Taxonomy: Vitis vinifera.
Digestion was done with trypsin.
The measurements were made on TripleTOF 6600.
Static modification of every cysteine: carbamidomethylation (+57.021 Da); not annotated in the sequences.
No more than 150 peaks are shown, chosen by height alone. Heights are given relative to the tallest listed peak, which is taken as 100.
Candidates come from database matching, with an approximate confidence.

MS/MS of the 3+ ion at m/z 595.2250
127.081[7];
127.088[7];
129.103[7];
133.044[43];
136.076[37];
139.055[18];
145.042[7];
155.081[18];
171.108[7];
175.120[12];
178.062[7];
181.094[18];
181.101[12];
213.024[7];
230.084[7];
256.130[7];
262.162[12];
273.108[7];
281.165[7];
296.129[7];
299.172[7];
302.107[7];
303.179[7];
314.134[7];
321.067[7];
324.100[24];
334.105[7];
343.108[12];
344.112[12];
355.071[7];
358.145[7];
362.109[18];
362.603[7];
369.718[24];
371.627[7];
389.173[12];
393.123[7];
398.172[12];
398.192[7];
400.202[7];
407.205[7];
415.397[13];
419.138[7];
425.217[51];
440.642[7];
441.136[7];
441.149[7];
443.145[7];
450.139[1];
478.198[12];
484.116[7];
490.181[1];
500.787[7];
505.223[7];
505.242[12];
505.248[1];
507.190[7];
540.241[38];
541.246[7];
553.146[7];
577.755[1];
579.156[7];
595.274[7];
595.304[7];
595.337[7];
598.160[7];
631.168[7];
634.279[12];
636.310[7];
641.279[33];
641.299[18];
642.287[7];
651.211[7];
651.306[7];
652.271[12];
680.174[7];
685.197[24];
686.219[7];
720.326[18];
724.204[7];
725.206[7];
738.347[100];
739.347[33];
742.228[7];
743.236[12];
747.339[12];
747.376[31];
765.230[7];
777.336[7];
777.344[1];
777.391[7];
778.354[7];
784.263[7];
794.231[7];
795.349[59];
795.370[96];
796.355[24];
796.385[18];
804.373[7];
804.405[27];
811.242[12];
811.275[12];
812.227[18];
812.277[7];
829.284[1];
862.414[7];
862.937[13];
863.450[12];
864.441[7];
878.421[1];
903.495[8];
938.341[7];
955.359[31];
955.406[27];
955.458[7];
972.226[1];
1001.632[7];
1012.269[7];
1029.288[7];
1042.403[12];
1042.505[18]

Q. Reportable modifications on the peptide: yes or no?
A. None to report.

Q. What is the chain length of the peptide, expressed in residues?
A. Peptide length = 15 residues.

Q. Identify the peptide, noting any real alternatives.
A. YCCNSGSCGPTDYSR (99%)

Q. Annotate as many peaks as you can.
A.
* 127.088 = internal GP-CO
* 133.044 = Imm-C(cam)
* 136.076 = Imm-Y
* 155.081 = internal GP
* 175.120 = y1
* 256.130 = internal GPT
* 296.129 = internal PTD-H2O
* 314.134 = internal PTD
* 321.067 = internal CC
* 324.100 = b2
* 362.109 = internal CNS
* 389.173 = y7-H2O(2+)
* 398.192 = y7(2+)
* 407.205 = y3-H2O
* 419.138 = internal CNSG
* 425.217 = y3
* 478.198 = y8(2+)
* 484.116 = b3
* 540.241 = y4
* 541.246 = y4 isotope
* 598.160 = b4
* 641.279 = y5
* 642.287 = y5 isotope
* 685.197 = b5
* 720.326 = y6-H2O
* 724.204 = b6-H2O
* 725.206 = b6-NH3
* 738.347 = y6
* 739.347 = y6 isotope
* 742.228 = b6
* 777.336 = y7-H2O
* 778.354 = y7-NH3
* 795.370 = y7
* 796.385 = y7 isotope
* 811.242 = b7-H2O
* 812.227 = b7-NH3
* 829.284 = b7
* 938.341 = y8-NH3
* 955.406 = y8
* 972.226 = b8-NH3
* 1029.288 = b9-NH3
* 1042.403 = y9

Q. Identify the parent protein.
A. Thaumatin-like protein (VitviT2T_002050, A0ABY9BIY9), residues 176 to 190; it is shared, with other genes numbering 7.

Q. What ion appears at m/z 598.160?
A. m/z 598.160 is b4: the first 4 residues (YCCN), charge 1+.